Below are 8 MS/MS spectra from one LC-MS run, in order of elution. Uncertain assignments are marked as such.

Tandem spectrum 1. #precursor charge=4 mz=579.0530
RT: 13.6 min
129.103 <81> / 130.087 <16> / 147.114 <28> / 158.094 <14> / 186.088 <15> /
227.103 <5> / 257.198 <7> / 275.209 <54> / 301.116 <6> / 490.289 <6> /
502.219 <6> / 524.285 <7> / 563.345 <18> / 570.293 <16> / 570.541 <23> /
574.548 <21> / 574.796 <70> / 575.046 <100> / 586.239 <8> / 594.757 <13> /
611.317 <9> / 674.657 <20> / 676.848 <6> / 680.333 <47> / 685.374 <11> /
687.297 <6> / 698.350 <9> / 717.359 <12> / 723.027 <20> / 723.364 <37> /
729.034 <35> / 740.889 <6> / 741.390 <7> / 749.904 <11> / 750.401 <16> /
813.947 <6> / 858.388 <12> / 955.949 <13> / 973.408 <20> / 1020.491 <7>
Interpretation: KDEEGQKEEDKPRKEPDKK, 90%
Ion assignments: 129.103 y1-H2O, 130.087 y1-NH3, 147.114 y1, 158.094 internal GQ-CO, 186.088 internal GQ, 227.103 b2-NH3, 257.198 y2-H2O, 275.209 y2, 490.289 y8-H2O++, 502.219 b4, 563.345 y9++, 574.548 precursor-H2O++++, 574.796 precursor-NH3++++, 575.046 precursor-NH3++++ iso1, 586.239 b10-NH3++, 594.757 b10++, 680.333 b17+++, 685.374 y11++, 687.297 b6, 723.027 b18+++, 723.364 b18+++ iso1, 729.034 y18+++, 740.889 y12-H2O++, 741.390 y12-NH3++, 749.904 y12++, 750.401 y12++ iso1, 813.947 y13++

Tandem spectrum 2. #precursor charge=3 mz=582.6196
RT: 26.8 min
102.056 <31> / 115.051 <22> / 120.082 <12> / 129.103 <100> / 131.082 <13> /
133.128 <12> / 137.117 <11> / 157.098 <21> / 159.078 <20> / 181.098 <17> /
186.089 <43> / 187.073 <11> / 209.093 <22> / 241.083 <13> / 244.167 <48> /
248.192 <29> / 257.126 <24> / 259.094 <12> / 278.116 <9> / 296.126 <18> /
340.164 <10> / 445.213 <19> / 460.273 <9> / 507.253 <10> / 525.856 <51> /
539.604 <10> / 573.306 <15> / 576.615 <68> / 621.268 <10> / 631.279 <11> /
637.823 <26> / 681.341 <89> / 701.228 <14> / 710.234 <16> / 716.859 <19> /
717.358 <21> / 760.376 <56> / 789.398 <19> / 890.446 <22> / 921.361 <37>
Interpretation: EPSASEEEKELGERR, 90%
Ion assignments: 102.056 a1, 209.093 b2-H2O, 296.126 b3-H2O, 507.253 y13+++, 539.604 y14+++, 573.306 y9++, 576.615 precursor-H2O+++, 637.823 y10++, 681.341 y11++, 716.859 y12++, 717.358 y12++ iso1, 760.376 y13++

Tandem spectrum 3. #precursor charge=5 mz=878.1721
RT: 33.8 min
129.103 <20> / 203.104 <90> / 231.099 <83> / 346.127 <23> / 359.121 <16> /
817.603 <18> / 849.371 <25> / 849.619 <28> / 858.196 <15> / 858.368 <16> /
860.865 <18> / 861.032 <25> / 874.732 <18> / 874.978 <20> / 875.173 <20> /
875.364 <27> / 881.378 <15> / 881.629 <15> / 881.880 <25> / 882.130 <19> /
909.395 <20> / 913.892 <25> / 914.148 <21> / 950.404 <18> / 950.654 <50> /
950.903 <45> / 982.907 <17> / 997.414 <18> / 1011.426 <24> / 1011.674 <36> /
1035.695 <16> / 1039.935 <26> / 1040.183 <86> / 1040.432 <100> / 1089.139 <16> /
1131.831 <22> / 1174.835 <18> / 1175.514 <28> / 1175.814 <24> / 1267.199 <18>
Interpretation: TEDGGEFEEGASENNAKESSPEKEAEEGC[+57.0215]PEKESEEGC[+57.0215]PK, 60%; or another sequence or form, 40%
Ion assignments: 129.103 y1-H2O, 203.104 a2, 231.099 b2, 346.127 b3, 359.121 internal EDGG, 982.907 y17++, 1089.139 y29+++, 1131.831 y31+++, 1174.835 y32+++

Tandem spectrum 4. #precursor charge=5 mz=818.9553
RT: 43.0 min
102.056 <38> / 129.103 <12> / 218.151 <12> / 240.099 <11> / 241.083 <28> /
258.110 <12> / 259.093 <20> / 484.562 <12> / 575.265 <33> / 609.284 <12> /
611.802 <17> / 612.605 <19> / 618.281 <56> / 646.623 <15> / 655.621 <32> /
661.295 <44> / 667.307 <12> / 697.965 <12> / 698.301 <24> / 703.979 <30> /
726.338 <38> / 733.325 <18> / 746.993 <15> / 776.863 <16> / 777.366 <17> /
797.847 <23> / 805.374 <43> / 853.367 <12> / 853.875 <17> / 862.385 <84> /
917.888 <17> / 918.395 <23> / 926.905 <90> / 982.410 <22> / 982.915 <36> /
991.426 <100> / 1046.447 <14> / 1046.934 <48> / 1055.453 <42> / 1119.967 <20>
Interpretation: RLEGTEHRQDNDTGNEEQEEEEDDEEEMEEKLAK, 90%
Ion assignments: 102.056 Imm-E, 129.103 y1-H2O, 218.151 y2, 240.099 internal EQ-H2O, 241.083 internal EE-H2O, 258.110 internal EQ, 259.093 internal EE, 484.562 b12+++, 575.265 b15+++, 609.284 y10-H2O++, 611.802 b10++, 618.281 b16+++, 661.295 b17+++, 703.979 b18+++, 726.338 b12++, 733.325 y12++, 746.993 b19+++, 776.863 b13++, 777.366 b13++ iso1, 797.847 y13++, 805.374 b14++, 853.367 y14-H2O++, 853.875 b15-NH3++, 862.385 b15++, 917.888 y15-H2O++, 918.395 b16-NH3++, 926.905 b16++, 982.915 b17-NH3++, 991.426 b17++

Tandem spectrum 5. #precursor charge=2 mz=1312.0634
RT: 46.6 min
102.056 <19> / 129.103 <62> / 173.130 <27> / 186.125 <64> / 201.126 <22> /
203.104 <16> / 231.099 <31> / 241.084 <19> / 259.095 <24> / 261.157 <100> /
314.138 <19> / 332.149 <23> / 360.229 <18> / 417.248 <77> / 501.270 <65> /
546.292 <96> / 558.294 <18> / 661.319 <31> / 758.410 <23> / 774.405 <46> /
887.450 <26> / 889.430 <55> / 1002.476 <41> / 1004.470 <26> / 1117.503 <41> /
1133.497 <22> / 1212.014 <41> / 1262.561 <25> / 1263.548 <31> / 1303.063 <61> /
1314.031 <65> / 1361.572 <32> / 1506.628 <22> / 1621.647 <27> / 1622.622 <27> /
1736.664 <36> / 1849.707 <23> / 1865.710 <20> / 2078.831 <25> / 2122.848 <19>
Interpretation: SLGKDGSLEDDEDEEDDLDEGVGGK, 99%
Ion assignments: 102.056 Imm-E, 129.103 y1-H2O, 173.130 a2, 186.125 y2-H2O, 201.126 b2, 231.099 internal EE-CO, 241.084 internal EE-H2O, 259.095 internal EE, 261.157 y3, 360.229 y4, 417.248 y5, 501.270 b5, 546.292 y6, 558.294 b6, 661.319 y7, 758.410 b8, 774.405 y8, 887.450 b9, 889.430 y9, 1002.476 b10, 1004.470 y10, 1117.503 b11, 1133.497 y11, 1212.014 y23++, 1262.561 y12, 1303.063 precursor-H2O++, 1361.572 b13, 1506.628 y14, 1621.647 y15, 1736.664 y16, 1849.707 b17, 1865.710 y17, 2122.848 y20

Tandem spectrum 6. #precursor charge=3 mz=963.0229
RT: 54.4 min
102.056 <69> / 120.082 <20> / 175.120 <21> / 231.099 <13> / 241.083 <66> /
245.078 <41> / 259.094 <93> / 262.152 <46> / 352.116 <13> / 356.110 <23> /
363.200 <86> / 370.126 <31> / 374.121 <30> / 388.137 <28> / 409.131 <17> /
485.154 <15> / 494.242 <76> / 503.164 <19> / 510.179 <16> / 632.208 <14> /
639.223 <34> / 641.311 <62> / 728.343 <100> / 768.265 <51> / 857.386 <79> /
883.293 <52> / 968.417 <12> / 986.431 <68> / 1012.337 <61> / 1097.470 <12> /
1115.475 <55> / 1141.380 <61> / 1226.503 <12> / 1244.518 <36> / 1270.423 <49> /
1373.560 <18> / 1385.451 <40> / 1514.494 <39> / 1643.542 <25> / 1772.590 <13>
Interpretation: [-17.0265]-QHC[+57.0215]TEEDEEEDEEEEEESFMTSR, 99%
Ion assignments: 102.056 Imm-E, 120.082 Imm-F, 175.120 y1, 231.099 internal TE, 241.083 internal EE-H2O, 245.078 internal ED, 259.094 internal EE, 262.152 y2, 356.110 internal EED-H2O, 363.200 y3, 370.126 internal EEE-H2O, 374.121 internal EED, 388.137 internal EEE, 409.131 b3, 494.242 y4, 503.164 internal EEDE, 510.179 b4, 639.223 b5, 641.311 y5, 728.343 y6, 768.265 b6, 857.386 y7, 883.293 b7, 968.417 y8-H2O, 986.431 y8, 1012.337 b8, 1097.470 y9-H2O, 1115.475 y9, 1141.380 b9, 1226.503 y10-H2O, 1244.518 y10, 1270.423 b10, 1373.560 y11, 1385.451 b11, 1514.494 b12, 1643.542 b13, 1772.590 b14

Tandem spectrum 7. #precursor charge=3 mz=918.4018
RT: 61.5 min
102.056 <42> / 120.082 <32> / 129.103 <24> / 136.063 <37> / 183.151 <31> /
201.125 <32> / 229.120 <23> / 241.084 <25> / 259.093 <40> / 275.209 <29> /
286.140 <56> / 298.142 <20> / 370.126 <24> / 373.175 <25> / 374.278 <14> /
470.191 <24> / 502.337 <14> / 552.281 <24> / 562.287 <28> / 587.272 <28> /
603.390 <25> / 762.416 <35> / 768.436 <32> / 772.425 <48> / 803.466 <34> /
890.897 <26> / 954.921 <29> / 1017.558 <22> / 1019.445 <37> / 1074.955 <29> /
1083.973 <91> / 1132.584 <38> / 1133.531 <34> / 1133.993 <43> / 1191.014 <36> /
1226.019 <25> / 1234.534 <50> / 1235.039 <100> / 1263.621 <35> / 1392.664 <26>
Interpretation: GDLSDVEEEEEEEMDVDEATGAVKK, 90%
Ion assignments: 102.056 Imm-E, 129.103 y1-H2O, 201.125 internal LS, 229.120 internal DL, 241.084 internal EE-H2O, 259.093 internal EE, 275.209 y2, 286.140 b3, 373.175 b4, 374.278 y3, 470.191 b5-H2O, 502.337 y5, 587.272 b6, 603.390 y6, 803.466 y8, 954.921 y17++, 1017.558 y10, 1019.445 y18++, 1074.955 y19-H2O++, 1083.973 y19++, 1132.584 y11, 1191.014 y21++, 1226.019 y22-NH3++, 1234.534 y22++, 1235.039 y22++ iso1, 1263.621 y12, 1392.664 y13

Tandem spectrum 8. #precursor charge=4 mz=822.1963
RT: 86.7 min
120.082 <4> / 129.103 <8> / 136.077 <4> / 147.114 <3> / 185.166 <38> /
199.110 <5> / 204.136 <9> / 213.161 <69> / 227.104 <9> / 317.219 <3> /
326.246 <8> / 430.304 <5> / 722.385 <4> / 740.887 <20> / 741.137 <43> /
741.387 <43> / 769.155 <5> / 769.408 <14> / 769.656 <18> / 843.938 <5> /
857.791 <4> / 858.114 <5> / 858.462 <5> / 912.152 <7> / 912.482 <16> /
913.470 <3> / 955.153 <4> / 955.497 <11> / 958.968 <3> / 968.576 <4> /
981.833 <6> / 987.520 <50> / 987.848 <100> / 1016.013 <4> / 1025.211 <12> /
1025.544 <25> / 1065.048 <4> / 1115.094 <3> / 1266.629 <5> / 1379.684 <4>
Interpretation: VLLPEYGGTKVVLDDKDYFLFRDGDILGK, 90%
Ion assignments: 120.082 Imm-F, 129.103 y1-H2O, 136.077 Imm-Y, 147.114 y1, 185.166 a2, 199.110 internal PE-CO, 204.136 y2, 213.161 b2, 227.104 internal PE, 317.219 y3, 326.246 b3, 430.304 y4, 722.385 y12++, 740.887 y26++++, 741.137 y26++++ iso1, 741.387 y26++++ iso2, 769.155 y27++++, 769.408 y27++++ iso1, 769.656 y27++++ iso2, 843.938 y14++, 857.791 y23+++, 912.152 y24+++, 912.482 b9-H2O, 913.470 b17-NH3++, 955.153 y25+++, 958.968 y16++, 987.520 y26+++, 987.848 y26+++ iso1, 1025.211 y27+++, 1025.544 y27+++ iso1, 1065.048 y18++

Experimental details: The biological source of the sample is Homo sapiens. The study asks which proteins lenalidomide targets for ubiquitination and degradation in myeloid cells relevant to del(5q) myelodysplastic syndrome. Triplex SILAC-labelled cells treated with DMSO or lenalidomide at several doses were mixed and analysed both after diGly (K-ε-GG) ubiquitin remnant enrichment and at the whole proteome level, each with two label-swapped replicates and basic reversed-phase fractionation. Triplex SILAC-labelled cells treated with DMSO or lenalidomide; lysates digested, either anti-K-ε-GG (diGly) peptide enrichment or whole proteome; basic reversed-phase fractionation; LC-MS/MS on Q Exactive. Experimental condition: extract: whole proteome; method: triplex SILAC (light/medium/heavy), basic reversed-phase fractionation, Q Exactive; silac mix: light DMSO, medium lenalidomide 1 uM, heavy lenalidomide 10 uM; fraction: A. Proteins were cut into peptides with trypsin. The method of fragmentation was HCD.